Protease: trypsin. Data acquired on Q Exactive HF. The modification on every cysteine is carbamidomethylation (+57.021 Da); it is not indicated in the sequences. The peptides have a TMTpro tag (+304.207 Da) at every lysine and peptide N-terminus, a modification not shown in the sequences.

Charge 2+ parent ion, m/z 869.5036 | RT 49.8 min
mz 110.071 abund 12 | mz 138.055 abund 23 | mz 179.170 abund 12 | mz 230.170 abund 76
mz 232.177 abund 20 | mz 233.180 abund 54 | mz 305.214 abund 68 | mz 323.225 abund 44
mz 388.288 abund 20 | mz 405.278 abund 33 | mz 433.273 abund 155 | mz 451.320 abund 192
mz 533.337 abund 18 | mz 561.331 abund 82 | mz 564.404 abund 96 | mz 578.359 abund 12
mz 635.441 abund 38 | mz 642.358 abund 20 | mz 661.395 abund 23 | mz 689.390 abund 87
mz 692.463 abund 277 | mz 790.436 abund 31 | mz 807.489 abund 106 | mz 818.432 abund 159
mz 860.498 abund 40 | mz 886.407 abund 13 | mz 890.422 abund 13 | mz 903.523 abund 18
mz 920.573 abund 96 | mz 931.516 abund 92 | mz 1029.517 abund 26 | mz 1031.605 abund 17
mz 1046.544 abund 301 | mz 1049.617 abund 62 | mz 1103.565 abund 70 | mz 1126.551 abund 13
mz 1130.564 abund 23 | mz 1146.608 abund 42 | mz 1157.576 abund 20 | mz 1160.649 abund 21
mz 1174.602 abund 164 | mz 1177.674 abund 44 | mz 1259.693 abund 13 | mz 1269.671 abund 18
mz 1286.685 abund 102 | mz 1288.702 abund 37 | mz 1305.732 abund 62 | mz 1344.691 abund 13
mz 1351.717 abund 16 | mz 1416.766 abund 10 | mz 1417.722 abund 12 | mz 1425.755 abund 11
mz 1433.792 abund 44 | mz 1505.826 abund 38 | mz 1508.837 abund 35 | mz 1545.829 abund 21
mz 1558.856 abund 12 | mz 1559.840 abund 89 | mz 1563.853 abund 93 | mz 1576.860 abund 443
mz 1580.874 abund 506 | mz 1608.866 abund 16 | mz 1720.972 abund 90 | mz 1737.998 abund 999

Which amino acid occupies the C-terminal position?
K = lysine.

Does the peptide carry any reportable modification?
No, none to report.

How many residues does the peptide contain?
It contains 10 residues.

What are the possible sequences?
1. QQQELDGALK (99%)

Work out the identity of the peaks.
tag ion 305.214 | a1 405.278 | b1 433.273 | y1 451.320 | a2 533.337 | b2 561.331 | y2 564.404 | y3 635.441 | a3 661.395 | b3 689.390 | y4 692.463 | a4 790.436 | y5 807.489 | b4 818.432 | p-H2O(2+) 860.498 | a5 903.523 | y6 920.573 | b5 931.516 | b6-NH3 1029.517 | y7-H2O 1031.605 | b6 1046.544 | y7 1049.617 | b7 1103.565 | a8 1146.608 | b8-NH3 1157.576 | y8-NH3 1160.649 | b8 1174.602 | y8 1177.674 | b9-H2O 1269.671 | y9-NH3 1288.702 | y9 1305.732 | p 1737.998

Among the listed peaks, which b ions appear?
b1, b2, b3, b4, b5, b6, b7 and b8.

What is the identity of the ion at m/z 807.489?
The peak at m/z 807.489 comes from y5, that is, the last 5 residues (DGALK), charge 1+.

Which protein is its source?
STE20-like serine/threonine-protein kinase (Slk, O08815), residues 935 to 944.

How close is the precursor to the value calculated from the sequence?
The calculated m/z is 869.5032, so the error is +0.5 ppm.